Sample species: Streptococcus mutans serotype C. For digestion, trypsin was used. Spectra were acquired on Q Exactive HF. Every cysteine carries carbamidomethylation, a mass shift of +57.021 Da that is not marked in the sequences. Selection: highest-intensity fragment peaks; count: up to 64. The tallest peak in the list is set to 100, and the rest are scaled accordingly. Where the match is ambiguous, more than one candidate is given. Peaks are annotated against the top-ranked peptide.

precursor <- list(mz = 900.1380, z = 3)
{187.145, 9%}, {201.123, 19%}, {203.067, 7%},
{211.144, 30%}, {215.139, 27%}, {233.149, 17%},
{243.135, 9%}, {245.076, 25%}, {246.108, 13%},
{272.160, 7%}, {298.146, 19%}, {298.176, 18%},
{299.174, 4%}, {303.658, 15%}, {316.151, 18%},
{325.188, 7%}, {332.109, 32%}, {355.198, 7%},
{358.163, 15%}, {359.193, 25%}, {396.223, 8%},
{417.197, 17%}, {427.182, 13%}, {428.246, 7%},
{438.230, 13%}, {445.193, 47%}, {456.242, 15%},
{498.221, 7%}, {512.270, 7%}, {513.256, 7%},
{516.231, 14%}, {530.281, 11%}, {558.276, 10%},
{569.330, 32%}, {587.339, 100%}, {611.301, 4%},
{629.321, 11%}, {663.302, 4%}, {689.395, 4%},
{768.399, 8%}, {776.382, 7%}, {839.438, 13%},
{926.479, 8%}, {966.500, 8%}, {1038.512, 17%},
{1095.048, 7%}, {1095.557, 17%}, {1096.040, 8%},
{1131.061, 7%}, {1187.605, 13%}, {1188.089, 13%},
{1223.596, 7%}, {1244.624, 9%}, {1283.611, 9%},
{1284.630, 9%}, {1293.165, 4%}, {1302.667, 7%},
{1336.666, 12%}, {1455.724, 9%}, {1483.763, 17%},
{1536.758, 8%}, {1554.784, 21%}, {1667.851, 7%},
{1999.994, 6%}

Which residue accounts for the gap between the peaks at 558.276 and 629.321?
The observed gap, 71.045, agrees with the residue mass of alanine (A), 71.037.

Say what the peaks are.
* 233.15 = y(2) +TL
* 587.34 = y(6)
* 1302.67 = y(13)
* 1293.17 = y(24)^2+
* 201.12 = b(2) +LS
* 316.15 = b(3) +D
* 445.19 = b(4) +E
* 558.28 = b(5) +I
* 629.32 = b(6) +A
* 776.38 = b(7) +F
* 1283.61 = b(11)
* 1483.76 = b(13) +LS
* 215.14 = y(2)-H2O
* 272.16 = y(3)-H2O
* 359.19 = y(4)-H2O
* 569.33 = y(6)-H2O
* 768.40 = y(15)-NH3^2+
* 1284.63 = y(24)-NH3^2+
* 427.18 = b(4)-H2O
* 611.30 = b(6)-H2O
* 1096.04 = b(20)-H2O^2+
* 417.20 = a(4)
* 530.28 = a(5)
* 203.07 = int(SD)
* 211.14 = int(PL)
* 243.14 = int(EI)
* 245.08 = int(DE)
* 246.11 = int(SGT)
* 298.18 = int(TVP)
* 332.11 = int(SDE)
* 355.20 = int(PLSG)
* 358.16 = int(DEI)
* 456.24 = int(PLSGT)

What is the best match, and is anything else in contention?
LSDEIAFLQEHLSQGKDTVPLSGTL
Assignment confidence: 99%